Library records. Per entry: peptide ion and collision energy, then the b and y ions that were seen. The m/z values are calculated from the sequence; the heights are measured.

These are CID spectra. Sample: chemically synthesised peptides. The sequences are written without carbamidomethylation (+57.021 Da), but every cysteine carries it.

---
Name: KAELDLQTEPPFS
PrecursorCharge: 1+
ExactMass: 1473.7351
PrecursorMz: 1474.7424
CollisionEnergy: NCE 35
moz: [1028.526, 1369.700, 798.436, 899.483, 1125.579, 447.224, 670.377, 557.293, 918.457]
height: [100, 18, 7, 7, 5, 4, 4, 2, 2]
annotation: ["b(9)", "b(12)", "b(7)", "b(8)", "b(10)", "y(4)", "b(6)", "b(5)", "y(8)"]

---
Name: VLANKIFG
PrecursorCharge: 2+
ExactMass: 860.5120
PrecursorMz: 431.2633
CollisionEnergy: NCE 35
moz: [649.367, 213.160, 393.747, 639.419, 223.108, 578.330, 762.451, 381.729, 284.197, 526.335, 398.240, 464.287, 786.487]
height: [100, 36, 24, 24, 16, 9, 7, 5, 4, 3, 2, 2, 1]
annotation: ["y(6)", "b(2)", "b(7)++", "b(6)", "y(2)", "y(5)", "y(7)", "y(7)++", "b(3)", "b(5)", "b(4)", "y(4)", "b(7)"]

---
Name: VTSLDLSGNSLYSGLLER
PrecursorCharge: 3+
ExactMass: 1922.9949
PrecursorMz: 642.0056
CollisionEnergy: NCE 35
moz: [837.446, 674.383, 587.351, 862.447, 530.330, 417.246, 629.350, 762.389, 419.227, 304.162, 1087.563, 516.266, 704.875, 818.931, 974.479, 401.239, 475.769, 604.817, 887.447, 950.531, 201.123, 648.333, 912.971, 337.695, 576.306, 519.285, 773.404, 1250.626, 288.155, 716.383, 1037.563, 1151.605]
height: [100, 88, 55, 44, 36, 30, 30, 25, 20, 14, 14, 13, 13, 13, 7, 6, 6, 6, 6, 6, 5, 5, 5, 4, 4, 3, 3, 3, 2, 2, 1, 1]
annotation: ["y(7)", "y(6)", "y(5)", "y(16)++", "y(4)", "y(3)", "b(6)", "y(14)++", "y(7)++", "y(2)", "b(11)", "b(5)", "y(13)++", "y(15)++", "b(10)", "b(4)", "y(8)++", "y(11)++", "b(9)", "y(8)", "b(2)", "y(12)++", "y(17)++", "y(6)++", "y(10)++", "y(9)++", "b(8)", "b(12)", "b(3)", "b(7)", "y(9)", "y(10)"]

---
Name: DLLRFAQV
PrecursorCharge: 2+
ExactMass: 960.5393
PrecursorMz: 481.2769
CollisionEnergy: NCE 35
moz: [422.737, 423.763, 716.409, 844.468, 229.118, 733.436, 464.250, 498.303, 246.145, 620.352, 342.202, 367.221, 645.372, 846.520, 317.182, 358.708]
height: [100, 60, 42, 40, 26, 26, 25, 17, 16, 16, 8, 8, 6, 6, 3, 3]
annotation: ["b(7)++", "y(7)++", "b(6)", "b(7)", "b(2)", "y(6)", "y(4)", "b(4)", "y(2)", "y(5)", "b(3)", "y(6)++", "b(5)", "y(7)", "y(3)", "b(6)++"]

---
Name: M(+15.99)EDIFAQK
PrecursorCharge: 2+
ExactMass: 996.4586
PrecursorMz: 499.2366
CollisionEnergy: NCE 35
moz: [721.388, 493.277, 277.085, 346.208, 392.112, 606.361, 851.360, 850.430, 652.265, 723.302, 425.719, 275.171, 505.196, 147.113, 247.142, 361.198]
height: [100, 37, 32, 18, 15, 15, 15, 14, 9, 9, 8, 6, 5, 3, 3, 3]
annotation: ["y(6)", "y(4)", "b(2)", "y(3)", "b(3)", "y(5)", "b(7)", "y(7)", "b(5)", "b(6)", "y(7)++", "y(2)", "b(4)", "y(1)", "y(4)++", "y(6)++"]

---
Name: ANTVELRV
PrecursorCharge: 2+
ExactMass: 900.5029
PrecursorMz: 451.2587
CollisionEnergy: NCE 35
moz: [392.719, 516.314, 716.430, 615.382, 186.087, 287.135, 387.271, 784.431, 274.187, 386.203, 415.740, 515.246, 628.330]
height: [100, 86, 57, 50, 29, 29, 29, 29, 21, 21, 7, 7, 7]
annotation: ["b(7)++", "y(4)", "y(6)", "y(5)", "b(2)", "b(3)", "y(3)", "b(7)", "y(2)", "b(4)", "y(7)++", "b(5)", "b(6)"]

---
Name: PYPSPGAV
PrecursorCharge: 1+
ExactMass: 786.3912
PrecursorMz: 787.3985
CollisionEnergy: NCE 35
moz: [527.282, 343.198, 670.320, 445.208, 690.346, 261.123, 599.282, 430.230, 542.261, 358.176]
height: [100, 62, 22, 14, 8, 4, 3, 2, 2, 1]
annotation: ["y(6)", "y(4)", "b(7)", "b(4)", "y(7)", "b(2)", "b(6)", "y(5)", "b(5)", "b(3)"]

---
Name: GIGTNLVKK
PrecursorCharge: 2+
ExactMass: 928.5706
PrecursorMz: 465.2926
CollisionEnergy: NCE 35
moz: [759.472, 380.240, 443.225, 171.113, 436.782, 601.403, 783.472, 275.208, 655.377, 702.451, 147.113, 374.276, 351.729, 228.134, 487.360, 556.309, 329.182, 301.205]
height: [100, 82, 12, 11, 11, 11, 11, 9, 8, 8, 7, 6, 5, 4, 4, 4, 3, 1]
annotation: ["y(7)", "y(7)++", "b(5)", "b(2)", "y(8)++", "y(5)", "b(8)", "y(2)", "b(7)", "y(6)", "y(1)", "y(3)", "y(6)++", "b(3)", "y(4)", "b(6)", "b(4)", "y(5)++"]